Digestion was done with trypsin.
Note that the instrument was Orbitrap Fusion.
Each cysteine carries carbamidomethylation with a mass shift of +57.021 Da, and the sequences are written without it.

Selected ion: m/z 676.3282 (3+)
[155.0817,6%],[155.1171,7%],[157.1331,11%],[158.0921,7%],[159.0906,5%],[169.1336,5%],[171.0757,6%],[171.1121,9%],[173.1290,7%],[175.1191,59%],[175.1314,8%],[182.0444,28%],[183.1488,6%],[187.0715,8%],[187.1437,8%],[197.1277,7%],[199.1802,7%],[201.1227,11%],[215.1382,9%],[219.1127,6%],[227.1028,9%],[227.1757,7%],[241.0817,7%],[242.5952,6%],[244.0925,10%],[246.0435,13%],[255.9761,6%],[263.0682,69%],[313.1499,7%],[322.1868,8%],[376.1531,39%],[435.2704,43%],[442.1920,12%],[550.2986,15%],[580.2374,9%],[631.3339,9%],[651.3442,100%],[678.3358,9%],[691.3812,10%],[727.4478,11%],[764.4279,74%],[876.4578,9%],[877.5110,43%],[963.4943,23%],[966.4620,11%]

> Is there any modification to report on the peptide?
Yes, specifically oxidation on M2.

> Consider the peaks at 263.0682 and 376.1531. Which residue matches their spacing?
Subtraction gives 113.0849, which matches the residue mass of leucine or isoleucine (L/I) (113.0841).

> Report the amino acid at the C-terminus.
It is arginine (R).

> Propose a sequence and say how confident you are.
#1 DM[Oxidation]LFGPTNEELITDIFR (very high)

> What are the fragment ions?
155.0817 (GP internal) | 158.0921 (y1-17) | 175.1191 (y1) | 187.1437 (IT-28 internal) | 197.1277 (IT-18 internal) | 199.1802 (LI-28 internal) | 215.1382 (IT internal) | 227.1757 (LI internal) | 244.0925 (NE internal) | 263.0682 (b2) | 313.1499 (PTN internal) | 322.1868 (y2) | 376.1531 (b3) | 435.2704 (y3) | 442.1920 (PTNE internal) | 550.2986 (y4) | 580.2374 (b5) | 651.3442 (y5) | 764.4279 (y6) | 877.5110 (y7)

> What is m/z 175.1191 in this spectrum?
The peak at m/z 175.1191 belongs to y1, i.e. the last residue (R), charge 1+.

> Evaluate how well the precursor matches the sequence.
Against the calculated m/z of 676.3312, the error is -4.4 ppm.

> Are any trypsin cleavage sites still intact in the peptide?
The peptide contains none.